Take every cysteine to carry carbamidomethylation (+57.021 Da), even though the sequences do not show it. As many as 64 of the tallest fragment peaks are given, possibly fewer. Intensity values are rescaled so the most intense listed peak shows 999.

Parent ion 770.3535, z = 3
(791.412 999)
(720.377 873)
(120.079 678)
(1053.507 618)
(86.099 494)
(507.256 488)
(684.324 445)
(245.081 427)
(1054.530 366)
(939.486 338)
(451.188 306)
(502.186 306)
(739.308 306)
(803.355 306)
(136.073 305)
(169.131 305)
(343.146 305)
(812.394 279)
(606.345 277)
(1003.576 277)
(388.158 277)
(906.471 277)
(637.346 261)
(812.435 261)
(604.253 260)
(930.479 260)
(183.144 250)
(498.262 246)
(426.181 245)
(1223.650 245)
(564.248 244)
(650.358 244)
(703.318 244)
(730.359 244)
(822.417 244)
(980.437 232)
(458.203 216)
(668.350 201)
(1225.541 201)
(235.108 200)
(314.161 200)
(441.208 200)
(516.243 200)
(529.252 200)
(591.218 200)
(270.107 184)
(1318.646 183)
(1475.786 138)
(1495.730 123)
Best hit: YGMNCLIQFEDFANVNAFR (90%)
Modifications: only the fixed ones; Calculated monoisotopic mass: 2308.0405 Da; Explained intensity: 28%; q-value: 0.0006; Source protein: NADP-dependent malic enzyme (ME1, P48163); Residues: 236-254; Protein's organism: Homo sapiens; Neutral mass: 2308.039 Da
Peak labels: 86.099 [L/I immonium]; 120.079 [F immonium]; 136.073 [Y immonium]; 720.377 [y_6]; 791.412 [y_7]; 980.437 [b_8]; 1053.507 [y_9]

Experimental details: The specimen is from Homo sapiens. The digest was prepared with trypsin. Mass spectrometer used: TripleTOF 5600.